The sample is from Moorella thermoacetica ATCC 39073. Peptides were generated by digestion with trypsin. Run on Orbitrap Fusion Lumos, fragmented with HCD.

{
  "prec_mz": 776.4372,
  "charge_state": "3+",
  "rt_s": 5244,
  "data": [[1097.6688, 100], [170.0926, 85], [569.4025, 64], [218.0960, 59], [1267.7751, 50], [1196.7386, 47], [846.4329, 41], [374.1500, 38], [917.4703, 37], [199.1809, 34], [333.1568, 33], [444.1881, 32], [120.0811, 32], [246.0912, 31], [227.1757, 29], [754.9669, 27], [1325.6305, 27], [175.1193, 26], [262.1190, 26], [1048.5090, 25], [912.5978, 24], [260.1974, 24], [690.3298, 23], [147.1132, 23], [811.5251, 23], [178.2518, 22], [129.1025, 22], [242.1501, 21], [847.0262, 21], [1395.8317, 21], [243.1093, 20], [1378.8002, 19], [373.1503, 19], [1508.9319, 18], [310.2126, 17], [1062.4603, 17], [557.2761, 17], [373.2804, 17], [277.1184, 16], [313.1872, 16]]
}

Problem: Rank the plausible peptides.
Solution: NMQNFALLQAVGQTNKPVLLK
Conf.: firm

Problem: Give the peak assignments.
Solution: y1 +K 147.11, y2 +L 260.20, y3 +L 373.28, y5 +PV 569.40, y8 +TNK 912.60, y10 +GQ 1097.67, y11 +V 1196.74, y12 +A 1267.78, y13 +Q 1395.83, y14 +L 1508.93, y14²⁺ 754.97, y16²⁺ +AL 847.03, b2 +NM 246.09, b3 +Q 374.15, y1-H2O 129.10, y13-NH3 1378.80, a2 218.10, internal LL-CO 199.18, internal LL 227.18, internal LQ 242.15, internal QN 243.11, internal NF 262.12, internal PVL 310.21, internal LQA 313.19, internal NFA 333.16, F immonium 120.08

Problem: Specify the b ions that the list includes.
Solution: b2 and b3.

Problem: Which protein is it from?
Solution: 3-deoxy-D-arabinoheptulosonate-7-phosphate synthase (Moth_1335, Q2RIU1), residues 187 to 207 (other genes whose proteins hold it: 1).